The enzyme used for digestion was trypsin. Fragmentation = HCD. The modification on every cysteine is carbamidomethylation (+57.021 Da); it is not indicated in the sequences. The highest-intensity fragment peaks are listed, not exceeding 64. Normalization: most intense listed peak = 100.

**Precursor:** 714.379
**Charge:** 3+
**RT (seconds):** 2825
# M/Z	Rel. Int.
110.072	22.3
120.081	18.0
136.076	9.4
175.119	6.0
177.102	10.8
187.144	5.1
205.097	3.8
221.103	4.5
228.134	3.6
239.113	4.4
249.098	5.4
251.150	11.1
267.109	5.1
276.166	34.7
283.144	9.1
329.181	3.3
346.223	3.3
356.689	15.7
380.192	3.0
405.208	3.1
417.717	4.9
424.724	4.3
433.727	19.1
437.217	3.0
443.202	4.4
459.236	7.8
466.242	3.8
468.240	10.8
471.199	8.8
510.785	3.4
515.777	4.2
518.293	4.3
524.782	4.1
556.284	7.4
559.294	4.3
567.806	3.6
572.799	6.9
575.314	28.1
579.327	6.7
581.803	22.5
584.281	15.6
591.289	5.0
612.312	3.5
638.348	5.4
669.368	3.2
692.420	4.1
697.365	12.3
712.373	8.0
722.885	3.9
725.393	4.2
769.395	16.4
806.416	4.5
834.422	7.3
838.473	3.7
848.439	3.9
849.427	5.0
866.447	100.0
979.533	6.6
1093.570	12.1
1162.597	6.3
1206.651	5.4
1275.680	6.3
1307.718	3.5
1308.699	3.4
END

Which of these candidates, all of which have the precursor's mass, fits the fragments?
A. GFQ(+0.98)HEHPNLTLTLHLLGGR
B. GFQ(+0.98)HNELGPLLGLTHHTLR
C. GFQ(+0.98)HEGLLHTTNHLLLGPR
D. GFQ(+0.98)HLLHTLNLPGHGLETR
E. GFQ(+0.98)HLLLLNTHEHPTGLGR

(D)

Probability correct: 99%
Peak identities: imm(H) (110.072), imm(F) (120.081), y1 (175.119), a2 (177.102), b2 (205.097), int HT-H2O (221.103), int LN (228.134), int HT (239.113), int HL (251.150), int Q(+0.98)H (267.109), y2 (276.166), int TLN (329.181), y6++ (356.689), int Q(+0.98)HL (380.192), y3 (405.208), b7++ (417.717), y8-H2O++ (424.724), y8++ (433.727), int HGLE (437.217), a4 (443.202), b8-H2O++ (459.236), int HTLN (466.242), b8++ (468.240), b4 (471.199), b9-H2O++ (515.777), y4 (518.293), b9++ (524.782), a5 (556.284), b10-H2O++ (572.799), y5 (575.314), b10++ (581.803), b5 (584.281), int PGHGLE (591.289), b11++ (638.348), a6 (669.368), b6 (697.365), y6 (712.373), y13++ (722.885), y7 (769.395), b7 (834.422), y8-H2O (848.439), y8-NH3 (849.427), y8 (866.447), y9 (979.533), y10 (1093.570), b10 (1162.597), y11 (1206.651), b11 (1275.680)